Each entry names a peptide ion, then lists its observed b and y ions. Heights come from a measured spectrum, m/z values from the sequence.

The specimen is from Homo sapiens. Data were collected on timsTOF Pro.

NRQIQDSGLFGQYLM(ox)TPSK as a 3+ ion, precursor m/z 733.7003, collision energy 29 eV
506.762 81 b9^2+
594.292 100 y10^2+
650.834 78 y11^2+
679.345 99 y12^2+
884.428 34 b15^2+
899.433 32 b8
1012.517 56 b9
1159.585 29 b10

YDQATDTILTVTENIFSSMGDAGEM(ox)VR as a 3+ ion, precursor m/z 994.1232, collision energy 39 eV
407.156 91 b3
478.193 83 b4
578.242 38 y11^2+
579.241 61 b5
607.287 37 y5
651.776 68 y12^2+
678.324 100 y6
694.268 71 b6
708.318 50 y13^2+
793.351 62 y7
795.316 29 b7
829.861 42 y15^2+
850.372 40 y8
908.400 64 b8
929.919 43 y17^2+
981.413 69 y9
1021.484 22 b9
1068.445 39 y10
1122.531 38 b10
1155.477 7 y11
1302.545 31 y12

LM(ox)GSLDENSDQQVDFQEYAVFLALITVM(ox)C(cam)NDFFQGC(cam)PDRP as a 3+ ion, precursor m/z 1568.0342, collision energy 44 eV
272.172 100 y2
484.251 66 y4
644.282 55 y5
701.304 84 y6
829.362 26 y7
976.431 50 y8
1078.982 99 y18^2+
1123.499 62 y9
1433.621 9 b13

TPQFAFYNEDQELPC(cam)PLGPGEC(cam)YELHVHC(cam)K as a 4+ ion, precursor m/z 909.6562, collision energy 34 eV
327.166 80 b3
444.202 39 y3
474.235 96 b4
545.272 42 b5
623.279 37 y9^2+
692.340 53 b6
764.837 81 y12^2+
793.348 100 y13^2+
849.890 72 y14^2+
855.404 43 b7
898.416 84 y15^2+
978.432 23 y16^2+
1026.958 90 y17^2+
1083.500 17 y18^2+
1098.489 22 b9
1148.021 58 y19^2+
1212.051 32 y20^2+
1245.550 41 y9
1470.617 47 b12

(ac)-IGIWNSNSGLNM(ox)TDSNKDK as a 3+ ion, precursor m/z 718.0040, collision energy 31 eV
504.278 48 y4
626.330 36 b5
663.304 44 y12^2+
706.337 44 y6
713.362 44 b6
763.841 100 y14^2+
954.420 55 y8
1003.450 38 b18^2+

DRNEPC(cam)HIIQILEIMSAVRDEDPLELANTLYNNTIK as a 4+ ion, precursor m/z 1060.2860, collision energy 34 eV
386.178 15 b3
511.727 43 b8^2+
568.269 26 b9^2+
589.330 12 y5
632.299 27 b10^2+
688.841 42 b11^2+
745.383 56 b12^2+
752.394 23 y6
802.438 39 y14^2+
809.904 32 b13^2+
865.478 16 y7
966.525 45 y8
1060.535 100 b18^2+
1080.568 16 y9